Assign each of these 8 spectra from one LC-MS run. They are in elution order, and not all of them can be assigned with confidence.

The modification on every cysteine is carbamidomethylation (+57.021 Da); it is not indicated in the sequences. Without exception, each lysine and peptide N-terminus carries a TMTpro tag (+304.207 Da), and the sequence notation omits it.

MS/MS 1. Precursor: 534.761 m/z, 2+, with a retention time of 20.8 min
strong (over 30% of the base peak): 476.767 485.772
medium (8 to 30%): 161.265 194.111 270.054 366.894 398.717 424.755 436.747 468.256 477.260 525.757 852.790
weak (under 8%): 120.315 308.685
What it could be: unassigned

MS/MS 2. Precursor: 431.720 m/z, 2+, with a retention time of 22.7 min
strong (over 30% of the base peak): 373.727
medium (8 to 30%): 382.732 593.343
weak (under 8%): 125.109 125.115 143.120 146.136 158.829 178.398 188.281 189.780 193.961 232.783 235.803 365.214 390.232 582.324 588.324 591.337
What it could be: no reliable match

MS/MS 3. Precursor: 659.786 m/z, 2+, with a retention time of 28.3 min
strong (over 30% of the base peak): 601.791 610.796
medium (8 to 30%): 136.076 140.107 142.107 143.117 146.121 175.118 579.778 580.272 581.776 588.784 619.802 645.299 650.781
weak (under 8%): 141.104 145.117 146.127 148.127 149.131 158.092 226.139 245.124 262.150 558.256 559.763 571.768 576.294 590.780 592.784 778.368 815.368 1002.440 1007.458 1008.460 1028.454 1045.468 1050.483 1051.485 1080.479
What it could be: unknown

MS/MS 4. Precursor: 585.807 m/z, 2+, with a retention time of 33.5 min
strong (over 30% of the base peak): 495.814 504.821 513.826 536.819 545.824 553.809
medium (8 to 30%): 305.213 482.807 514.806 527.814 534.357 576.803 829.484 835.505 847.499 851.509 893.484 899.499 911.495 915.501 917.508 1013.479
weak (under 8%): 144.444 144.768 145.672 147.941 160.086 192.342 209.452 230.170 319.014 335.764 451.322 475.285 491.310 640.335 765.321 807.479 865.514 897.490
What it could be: unknown

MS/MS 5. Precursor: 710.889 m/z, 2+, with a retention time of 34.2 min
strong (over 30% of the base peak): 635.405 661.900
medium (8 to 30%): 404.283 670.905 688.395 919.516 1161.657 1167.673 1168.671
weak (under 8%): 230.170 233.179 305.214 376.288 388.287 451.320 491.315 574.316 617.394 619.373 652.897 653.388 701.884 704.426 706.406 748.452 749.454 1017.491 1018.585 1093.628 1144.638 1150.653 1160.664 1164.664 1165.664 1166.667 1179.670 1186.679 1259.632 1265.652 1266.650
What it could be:
  VSQS[+79.9663]PSK (leaning)
Peaks accounted for: 305.21 = intact tag; 376.29 = a1; 404.28 = b1; 451.32 = y1; 491.32 = b2; 617.39 = y3-H2O; 619.37 = b3; 635.41 = y3; 661.90 = precursor-H3PO4²⁺; 688.40 = b4-H3PO4; 701.88 = precursor-H2O²⁺; 704.43 = y4-H3PO4; 919.52 = y6-H3PO4; 1017.49 = y6

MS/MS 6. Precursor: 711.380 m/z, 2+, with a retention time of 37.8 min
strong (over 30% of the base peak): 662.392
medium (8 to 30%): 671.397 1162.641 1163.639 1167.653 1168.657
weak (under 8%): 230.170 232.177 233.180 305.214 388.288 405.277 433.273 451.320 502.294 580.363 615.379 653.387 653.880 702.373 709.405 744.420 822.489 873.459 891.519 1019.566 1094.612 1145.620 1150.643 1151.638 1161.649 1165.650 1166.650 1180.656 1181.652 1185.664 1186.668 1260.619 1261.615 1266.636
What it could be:
  GS[+79.9663]ALEEK (leaning)
  GAS[+79.9663]LEEK (doubtful)
Peaks accounted for for the leading candidate: 305.21 = intact tag; 451.32 = y1; 502.29 = b3-H3PO4; 580.36 = y2; 615.38 = b4-H3PO4; 662.39 = precursor-H3PO4²⁺; 702.37 = precursor-H2O²⁺; 709.41 = y3; 744.42 = b5-H3PO4; 822.49 = y4; 873.46 = b6-H3PO4

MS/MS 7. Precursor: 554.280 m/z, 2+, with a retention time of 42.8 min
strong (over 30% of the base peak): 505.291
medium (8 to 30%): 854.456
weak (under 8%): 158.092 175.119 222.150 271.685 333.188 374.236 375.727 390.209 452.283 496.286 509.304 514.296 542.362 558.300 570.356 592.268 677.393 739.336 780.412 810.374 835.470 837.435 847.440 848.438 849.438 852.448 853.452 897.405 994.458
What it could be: no reliable match

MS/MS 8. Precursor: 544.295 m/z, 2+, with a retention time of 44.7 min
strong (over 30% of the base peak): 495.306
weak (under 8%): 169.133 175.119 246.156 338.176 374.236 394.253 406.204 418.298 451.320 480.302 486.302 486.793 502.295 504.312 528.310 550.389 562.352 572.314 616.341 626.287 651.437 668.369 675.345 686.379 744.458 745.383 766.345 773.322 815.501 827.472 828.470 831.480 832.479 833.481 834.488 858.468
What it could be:
  LGSLS[+79.9663]AR (doubtful)
Peaks accounted for: 175.12 = y1; 246.16 = y2; 418.30 = b1; 495.31 = precursor-H3PO4²⁺; 562.35 = b3; 572.31 = y6-H3PO4; 744.46 = b5-H3PO4; 815.50 = b6-H3PO4

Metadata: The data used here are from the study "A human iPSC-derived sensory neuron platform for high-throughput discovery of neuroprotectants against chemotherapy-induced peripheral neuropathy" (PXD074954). The sample is from Homo sapiens. The study builds a human iPSC-derived sensory neuron model of paclitaxel-induced axon degeneration and screens kinase inhibitors for neuroprotection, identifying STE20 kinases (MAP4K4, MINK1, TNIK) as targets. This dataset holds the 24 high-pH reversed-phase fractions of one TMTpro 18plex phosphoproteome multiplex, in which the compared conditions are mixed within each run. The sample: run type: fraction series; extract: Fe-NTA phosphopeptide enrichment; fraction: 12. Enzymatic digestion was performed using trypsin. Instrument: Orbitrap Ascend; fragmentation: HCD.